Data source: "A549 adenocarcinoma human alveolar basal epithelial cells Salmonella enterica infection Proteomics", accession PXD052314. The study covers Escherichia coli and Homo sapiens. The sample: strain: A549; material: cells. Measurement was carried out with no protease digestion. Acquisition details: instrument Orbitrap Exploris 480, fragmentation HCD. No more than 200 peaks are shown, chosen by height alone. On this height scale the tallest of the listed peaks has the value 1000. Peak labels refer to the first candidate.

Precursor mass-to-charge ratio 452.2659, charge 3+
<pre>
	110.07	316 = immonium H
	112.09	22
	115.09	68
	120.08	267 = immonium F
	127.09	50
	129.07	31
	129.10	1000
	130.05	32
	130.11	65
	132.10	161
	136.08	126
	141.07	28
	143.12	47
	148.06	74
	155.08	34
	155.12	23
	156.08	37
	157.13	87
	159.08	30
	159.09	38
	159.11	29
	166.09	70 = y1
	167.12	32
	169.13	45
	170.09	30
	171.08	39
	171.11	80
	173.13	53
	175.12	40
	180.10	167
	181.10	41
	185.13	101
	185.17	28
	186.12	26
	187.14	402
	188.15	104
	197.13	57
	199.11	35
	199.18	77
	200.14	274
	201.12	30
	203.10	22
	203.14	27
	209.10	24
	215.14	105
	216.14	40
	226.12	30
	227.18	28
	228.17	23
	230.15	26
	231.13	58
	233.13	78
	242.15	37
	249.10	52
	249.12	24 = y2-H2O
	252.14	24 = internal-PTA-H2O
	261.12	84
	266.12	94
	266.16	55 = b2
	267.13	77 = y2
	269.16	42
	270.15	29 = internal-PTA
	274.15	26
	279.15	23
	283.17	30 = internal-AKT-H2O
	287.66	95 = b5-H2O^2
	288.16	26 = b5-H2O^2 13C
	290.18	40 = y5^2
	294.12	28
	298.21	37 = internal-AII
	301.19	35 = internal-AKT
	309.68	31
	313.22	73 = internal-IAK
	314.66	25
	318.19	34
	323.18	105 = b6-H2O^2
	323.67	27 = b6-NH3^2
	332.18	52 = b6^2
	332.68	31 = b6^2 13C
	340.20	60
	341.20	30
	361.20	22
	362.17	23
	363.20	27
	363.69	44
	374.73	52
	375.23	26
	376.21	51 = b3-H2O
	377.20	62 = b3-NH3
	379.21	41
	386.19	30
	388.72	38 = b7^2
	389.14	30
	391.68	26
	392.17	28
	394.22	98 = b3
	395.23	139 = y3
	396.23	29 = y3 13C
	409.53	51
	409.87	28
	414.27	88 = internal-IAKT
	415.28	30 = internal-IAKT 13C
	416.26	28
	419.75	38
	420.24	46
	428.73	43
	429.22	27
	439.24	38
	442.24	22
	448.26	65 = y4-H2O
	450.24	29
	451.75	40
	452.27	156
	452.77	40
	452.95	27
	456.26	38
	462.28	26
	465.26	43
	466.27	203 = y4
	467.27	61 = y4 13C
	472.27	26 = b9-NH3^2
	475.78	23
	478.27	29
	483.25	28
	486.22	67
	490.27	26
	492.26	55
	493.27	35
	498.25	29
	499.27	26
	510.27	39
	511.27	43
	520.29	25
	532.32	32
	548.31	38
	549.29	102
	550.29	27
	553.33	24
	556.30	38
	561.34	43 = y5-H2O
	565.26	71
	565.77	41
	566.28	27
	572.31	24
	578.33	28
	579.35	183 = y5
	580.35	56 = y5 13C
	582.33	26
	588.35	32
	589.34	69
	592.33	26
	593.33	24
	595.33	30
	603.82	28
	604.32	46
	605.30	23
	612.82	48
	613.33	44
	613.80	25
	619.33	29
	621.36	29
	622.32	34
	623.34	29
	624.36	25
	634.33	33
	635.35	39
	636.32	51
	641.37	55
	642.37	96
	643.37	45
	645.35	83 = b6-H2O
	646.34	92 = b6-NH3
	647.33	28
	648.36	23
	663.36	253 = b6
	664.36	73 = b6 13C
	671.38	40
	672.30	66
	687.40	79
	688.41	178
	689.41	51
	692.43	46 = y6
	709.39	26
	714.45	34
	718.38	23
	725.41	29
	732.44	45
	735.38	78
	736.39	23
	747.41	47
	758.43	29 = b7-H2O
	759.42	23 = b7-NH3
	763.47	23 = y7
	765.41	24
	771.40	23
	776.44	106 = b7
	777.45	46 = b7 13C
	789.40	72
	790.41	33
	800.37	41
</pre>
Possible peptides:
* KHQPTAIIAKTF	secure
Mods: none; Theoretical neutral mass: 1353.7769 Da; Error: -0.7 ppm; Bonds covered: 9 of 11; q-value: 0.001; From protein: Transketolase (TKT, P29401); Position in protein: 232-243; Taxon: Homo sapiens; Measured neutral mass: 1353.776 Da
Another precursor seems to contribute: LQHQEVKPYTL (3+, m/z 452.58): y1 132.10, b2 242.15, b3 379.21, y4 493.27, y5 621.36, b6 735.38